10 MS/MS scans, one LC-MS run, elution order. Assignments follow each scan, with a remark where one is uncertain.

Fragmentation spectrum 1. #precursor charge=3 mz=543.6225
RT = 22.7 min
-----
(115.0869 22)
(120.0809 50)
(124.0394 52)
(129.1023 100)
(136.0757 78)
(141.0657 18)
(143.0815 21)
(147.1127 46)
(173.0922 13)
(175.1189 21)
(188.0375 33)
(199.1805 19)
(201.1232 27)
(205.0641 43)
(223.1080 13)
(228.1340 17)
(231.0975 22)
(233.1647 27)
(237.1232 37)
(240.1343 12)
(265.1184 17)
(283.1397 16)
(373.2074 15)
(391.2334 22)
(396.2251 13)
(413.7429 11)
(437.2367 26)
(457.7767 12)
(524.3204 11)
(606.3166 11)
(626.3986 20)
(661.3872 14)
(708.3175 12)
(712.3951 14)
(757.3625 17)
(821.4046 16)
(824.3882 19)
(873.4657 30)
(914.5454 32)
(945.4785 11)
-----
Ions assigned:
- 147.1127: y1
- 391.2334: y3
- 914.5454: y8
- 457.7767: y8++
- 606.3166: y10++
- 712.3951: y12++
- 205.0641: b2
- 129.1023: y1-H2O
- 141.0657: b2-CH4SO
- 240.1343: b3-CH4SO
- 283.1397: internal-PGQ
- 396.2251: internal-PGQI
- 524.3204: internal-PGQIK
- 120.0809: immonium F
Peptide: GM[Oxidation]VLC[Carbamidomethyl]HPGQIKPFK selected as M+1 [80%]

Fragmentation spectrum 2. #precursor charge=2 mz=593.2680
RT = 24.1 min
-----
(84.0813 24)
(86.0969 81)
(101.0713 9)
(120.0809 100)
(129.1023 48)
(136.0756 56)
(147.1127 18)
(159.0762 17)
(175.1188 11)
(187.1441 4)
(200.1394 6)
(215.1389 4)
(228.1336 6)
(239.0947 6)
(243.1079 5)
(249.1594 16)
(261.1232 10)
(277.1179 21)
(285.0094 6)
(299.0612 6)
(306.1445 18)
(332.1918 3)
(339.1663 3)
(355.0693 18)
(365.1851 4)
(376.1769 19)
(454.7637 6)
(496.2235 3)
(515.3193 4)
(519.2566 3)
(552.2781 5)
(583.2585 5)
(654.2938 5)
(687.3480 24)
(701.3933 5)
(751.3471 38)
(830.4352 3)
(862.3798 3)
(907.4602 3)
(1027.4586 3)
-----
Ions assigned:
- 147.1127: y1
- 365.1851: y3
- 496.2235: y4
- 583.2585: y5
- 654.2938: y6
- 751.3471: y7
- 376.1769: y7++
- 1027.4586: y9
- 159.0762: b2
- 306.1445: b3
- 129.1023: y1-H2O
- 200.1394: y2-H2O
- 519.2566: y5-CH4SO
- 687.3480: y7-CH4SO
- 862.3798: y8-H2O
- 84.0813: immonium K-NH3
- 120.0809: immonium F
Peptide: SAFEPASMM[Oxidation]AK [95%]
Precursor mass error: +0.7 ppm
Cleavages seen: 8 of 10
Specificity: one end was not made by the enzyme

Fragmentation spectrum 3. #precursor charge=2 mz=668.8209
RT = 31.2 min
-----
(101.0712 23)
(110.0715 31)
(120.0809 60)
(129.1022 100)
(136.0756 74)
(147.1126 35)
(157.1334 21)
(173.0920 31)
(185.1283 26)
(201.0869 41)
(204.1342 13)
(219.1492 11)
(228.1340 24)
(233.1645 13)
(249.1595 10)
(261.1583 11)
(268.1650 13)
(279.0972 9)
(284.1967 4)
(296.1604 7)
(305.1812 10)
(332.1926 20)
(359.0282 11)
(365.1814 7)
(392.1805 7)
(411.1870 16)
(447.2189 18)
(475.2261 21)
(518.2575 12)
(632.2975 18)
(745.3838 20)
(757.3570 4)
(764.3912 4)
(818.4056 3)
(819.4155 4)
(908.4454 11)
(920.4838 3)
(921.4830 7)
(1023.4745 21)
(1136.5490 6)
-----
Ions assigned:
- 147.1126: y1
- 332.1926: y3
- 447.2189: y4
- 518.2575: y5
- 632.2975: y6
- 745.3838: y7
- 908.4454: y8
- 1023.4745: y9
- 1136.5490: y10
- 201.0869: b2
- 129.1022: y1-H2O
- 296.1604: b3-H2O
- 411.1870: b4-H2O
- 173.0920: a2
- 157.1334: internal-AI-CO
- 185.1283: internal-AI
- 228.1340: internal-LN
- 279.0972: internal-DY
- 392.1805: internal-IDY
- 101.0712: immonium Q
- 136.0756: immonium Y
Peptide: EAIDYLNAN[Deamidated]GQK [99%]
Precursor mass error: -2.6 ppm
Cleavages seen: 9 of 11

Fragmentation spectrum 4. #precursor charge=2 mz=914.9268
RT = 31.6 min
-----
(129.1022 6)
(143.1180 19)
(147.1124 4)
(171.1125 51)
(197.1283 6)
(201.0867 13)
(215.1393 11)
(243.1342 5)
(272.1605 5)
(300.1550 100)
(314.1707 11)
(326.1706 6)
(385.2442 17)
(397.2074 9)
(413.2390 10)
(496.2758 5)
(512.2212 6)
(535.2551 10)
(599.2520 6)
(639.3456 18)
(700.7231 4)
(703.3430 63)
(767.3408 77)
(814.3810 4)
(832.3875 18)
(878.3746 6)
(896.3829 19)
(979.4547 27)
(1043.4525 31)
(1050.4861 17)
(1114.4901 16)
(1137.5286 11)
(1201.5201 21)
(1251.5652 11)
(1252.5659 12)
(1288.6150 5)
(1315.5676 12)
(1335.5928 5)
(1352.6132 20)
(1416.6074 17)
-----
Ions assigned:
- 147.1124: y1
- 767.3408: y7
- 896.3829: y8
- 1043.4525: y9
- 1114.4901: y10
- 1201.5201: y11
- 1315.5676: y12
- 1416.6074: y13
- 171.1125: b2
- 300.1550: b3
- 413.2390: b4
- 129.1022: y1-H2O
- 703.3430: y7-CH4SO
- 832.3875: y8-CH4SO
- 878.3746: y8-H2O
- 979.4547: y9-CH4SO
- 1050.4861: y10-CH4SO
- 1137.5286: y11-CH4SO
- 1251.5652: y12-CH4SO
- 1352.6132: y13-CH4SO
- 496.2758: b5-H2O
- 143.1180: a2
- 272.1605: a3
- 385.2442: a4
- 197.1283: internal-IT-H2O
- 201.0867: internal-AE
- 215.1393: internal-IT
- 243.1342: internal-EI
- 314.1707: internal-AEI
- 1252.5659: y12-CH4SO isotope
Peptide: VAEITNSAFEPSSM[Oxidation]MAK [55%]; VAEITNSAFEPSSMM[Oxidation]AK [45%]
Localization is not certain.

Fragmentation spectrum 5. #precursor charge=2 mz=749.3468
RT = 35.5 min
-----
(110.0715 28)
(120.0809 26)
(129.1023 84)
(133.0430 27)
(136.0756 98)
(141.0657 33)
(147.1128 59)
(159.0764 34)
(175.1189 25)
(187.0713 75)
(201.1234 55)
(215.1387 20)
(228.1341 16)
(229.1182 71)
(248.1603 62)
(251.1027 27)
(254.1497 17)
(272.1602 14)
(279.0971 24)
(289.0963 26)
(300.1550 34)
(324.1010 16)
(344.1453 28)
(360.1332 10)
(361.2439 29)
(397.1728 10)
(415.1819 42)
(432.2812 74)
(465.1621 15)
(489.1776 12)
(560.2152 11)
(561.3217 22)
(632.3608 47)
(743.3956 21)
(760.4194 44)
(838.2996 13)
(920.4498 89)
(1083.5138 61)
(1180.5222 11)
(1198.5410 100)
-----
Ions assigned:
- 147.1128: y1
- 248.1603: y2
- 361.2439: y3
- 432.2812: y4
- 561.3217: y5
- 632.3608: y6
- 760.4194: y7
- 920.4498: y8
- 1083.5138: y9
- 1198.5410: y10
- 187.0713: b2
- 300.1550: b3
- 415.1819: b4
- 129.1023: y1-H2O
- 743.3956: y7-NH3
- 1180.5222: y10-H2O
- 397.1728: b4-H2O
- 159.0764: a2
- 272.1602: a3
- 201.1234: internal-DI-CO
- 215.1387: internal-LT
- 229.1182: internal-DI
- 251.1027: internal-DY-CO
- 279.0971: internal-DY
- 289.0963: internal-C[Carbamidomethyl]Q
- 324.1010: internal-YC[Carbamidomethyl]
- 344.1453: internal-DID
- 360.1332: internal-C[Carbamidomethyl]QA
- 489.1776: internal-C[Carbamidomethyl]QAE
- 133.0430: immonium C(cam)
- 136.0756: immonium Y
Peptide: ADIDYC[Carbamidomethyl]QAEALTK [75%]

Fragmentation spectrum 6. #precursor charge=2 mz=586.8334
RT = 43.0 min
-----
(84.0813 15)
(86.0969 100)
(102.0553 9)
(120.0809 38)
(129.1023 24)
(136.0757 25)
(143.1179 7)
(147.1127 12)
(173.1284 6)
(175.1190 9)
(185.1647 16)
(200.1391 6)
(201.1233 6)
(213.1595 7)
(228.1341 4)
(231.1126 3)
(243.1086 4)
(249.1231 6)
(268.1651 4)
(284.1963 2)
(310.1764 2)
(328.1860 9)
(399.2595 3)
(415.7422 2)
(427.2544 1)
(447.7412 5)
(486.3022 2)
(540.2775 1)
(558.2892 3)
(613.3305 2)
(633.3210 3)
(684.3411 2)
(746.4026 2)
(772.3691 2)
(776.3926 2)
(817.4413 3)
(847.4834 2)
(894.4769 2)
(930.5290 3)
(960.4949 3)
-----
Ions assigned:
- 633.3210: y7
- 746.4026: y8
- 960.4949: y10
- 213.1595: b2
- 328.1860: b3
- 427.2544: b4
- 558.2892: y6-H2O
- 310.1764: b3-H2O
- 185.1647: a2
- 399.2595: a4
- 84.0813: immonium K-NH3
- 86.0969: immonium L/I
Peptide: IVN[Deamidated]VLGSDGKLG [45%]

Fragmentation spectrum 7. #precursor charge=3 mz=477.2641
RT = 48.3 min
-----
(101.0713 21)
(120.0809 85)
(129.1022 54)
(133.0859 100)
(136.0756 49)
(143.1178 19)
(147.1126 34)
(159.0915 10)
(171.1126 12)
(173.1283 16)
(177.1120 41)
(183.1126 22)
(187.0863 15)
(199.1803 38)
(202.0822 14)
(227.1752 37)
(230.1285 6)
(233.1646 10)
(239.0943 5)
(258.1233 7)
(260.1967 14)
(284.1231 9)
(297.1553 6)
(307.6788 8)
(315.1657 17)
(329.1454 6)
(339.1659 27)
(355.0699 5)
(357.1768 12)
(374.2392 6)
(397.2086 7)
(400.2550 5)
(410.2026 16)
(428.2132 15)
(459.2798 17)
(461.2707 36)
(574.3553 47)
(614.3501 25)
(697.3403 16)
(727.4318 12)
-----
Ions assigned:
- 147.1126: y1
- 260.1967: y2
- 374.2392: y3
- 461.2707: y4
- 574.3553: y5
- 357.1768: b3
- 428.2132: b4
- 129.1022: y1-H2O
- 339.1659: b3-H2O
- 410.2026: b4-H2O
- 297.1553: internal-LSN-H2O
- 315.1657: internal-LSN
- 329.1454: internal-VDN
- 101.0713: immonium Q
Peptide: EVQAVDNVLSNIK selected as M+1 [99%]
Cleavages seen: 7 of 12

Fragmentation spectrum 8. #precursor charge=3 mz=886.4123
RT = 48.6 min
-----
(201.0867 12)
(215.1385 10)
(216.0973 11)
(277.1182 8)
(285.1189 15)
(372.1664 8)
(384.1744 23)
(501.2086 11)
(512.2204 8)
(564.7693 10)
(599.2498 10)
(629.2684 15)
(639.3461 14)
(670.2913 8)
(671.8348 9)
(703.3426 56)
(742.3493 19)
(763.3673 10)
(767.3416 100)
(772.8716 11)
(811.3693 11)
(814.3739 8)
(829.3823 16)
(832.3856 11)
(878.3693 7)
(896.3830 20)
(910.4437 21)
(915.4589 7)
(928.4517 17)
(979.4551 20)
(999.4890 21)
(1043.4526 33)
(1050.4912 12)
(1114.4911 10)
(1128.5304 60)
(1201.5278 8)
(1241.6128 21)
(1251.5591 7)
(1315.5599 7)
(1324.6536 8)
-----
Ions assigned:
- 512.2204: y4
- 599.2498: y5
- 670.2913: y6
- 767.3416: y7
- 384.1744: y7++
- 896.3830: y8
- 1043.4526: y9
- 1114.4911: y10
- 1201.5278: y11
- 1315.5599: y12
- 372.1664: b3
- 501.2086: b4
- 629.2684: b5
- 742.3493: b6
- 829.3823: b7
- 928.4517: b8
- 999.4890: b9
- 1128.5304: b10
- 564.7693: b10++
- 1241.6128: b11
- 671.8348: b12++
- 878.3693: y8-H2O
- 811.3693: b7-H2O
- 910.4437: b8-H2O
- 1324.6536: b12-H2O
- 763.3673: b14-H2O++
- 201.0867: internal-AE
- 215.1385: internal-IT
- 216.0973: internal-TN
- 277.1182: internal-FE
Peptide: AYHEQLSVAEITNSAFEPASMM[Dioxidation]AK [50%]; AYHEQLSVAEITNSAFEPASM[Dioxidation]MAK [35%]
Localization is not certain.

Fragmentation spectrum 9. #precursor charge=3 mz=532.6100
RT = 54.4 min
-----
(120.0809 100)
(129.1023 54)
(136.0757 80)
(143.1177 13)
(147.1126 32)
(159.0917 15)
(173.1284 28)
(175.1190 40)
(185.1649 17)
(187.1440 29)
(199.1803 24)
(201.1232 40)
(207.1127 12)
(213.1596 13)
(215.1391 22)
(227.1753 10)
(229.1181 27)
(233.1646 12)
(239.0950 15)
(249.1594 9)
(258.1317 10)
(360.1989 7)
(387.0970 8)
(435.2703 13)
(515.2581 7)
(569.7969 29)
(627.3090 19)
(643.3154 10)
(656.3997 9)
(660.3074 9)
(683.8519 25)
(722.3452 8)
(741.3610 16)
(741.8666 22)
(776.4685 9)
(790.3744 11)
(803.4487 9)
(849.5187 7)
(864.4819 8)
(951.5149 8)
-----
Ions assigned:
- 175.1190: y1
- 569.7969: y9++
- 627.3090: y10++
- 683.8519: y11++
- 741.3610: y12++
- 229.1181: b2
- 201.1232: a2
- 136.0757: immonium Y
- 741.8666: y12++ isotope
Peptide: IDLDSLSYELRDR selected as M+1 [90%]
Cleavages seen: 5 of 12

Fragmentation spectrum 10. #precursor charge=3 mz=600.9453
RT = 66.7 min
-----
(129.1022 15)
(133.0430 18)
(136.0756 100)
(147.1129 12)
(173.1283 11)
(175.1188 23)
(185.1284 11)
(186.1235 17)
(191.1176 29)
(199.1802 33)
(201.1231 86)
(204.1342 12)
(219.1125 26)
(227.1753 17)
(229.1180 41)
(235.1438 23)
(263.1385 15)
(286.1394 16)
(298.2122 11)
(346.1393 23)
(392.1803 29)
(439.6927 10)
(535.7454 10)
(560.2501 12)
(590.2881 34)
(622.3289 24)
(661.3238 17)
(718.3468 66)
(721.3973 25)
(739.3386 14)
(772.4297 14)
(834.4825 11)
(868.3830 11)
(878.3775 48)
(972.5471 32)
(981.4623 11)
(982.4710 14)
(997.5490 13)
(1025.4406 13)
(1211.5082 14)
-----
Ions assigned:
- 175.1188: y1
- 590.2881: y5
- 661.3238: y6
- 718.3468: y7
- 878.3775: y8
- 439.6927: y8++
- 1025.4406: y9
- 1211.5082: y11
- 229.1180: b2
- 392.1803: b3
- 201.1231: a2
- 191.1176: internal-AF-CO
- 219.1125: internal-AF
- 235.1438: internal-YV-CO
- 263.1385: internal-YV
- 286.1394: internal-VDA
- 133.0430: immonium C(cam)
- 136.0756: immonium Y
Peptide: N[Deamidated]LYVVDAFC[Carbamidomethyl]GANEATR [95%]
Precursor mass error: -0.4 ppm
Cleavages seen: 9 of 15

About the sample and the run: The enzyme used for digestion was trypsin. The instrument in this experiment was Q Exactive HF.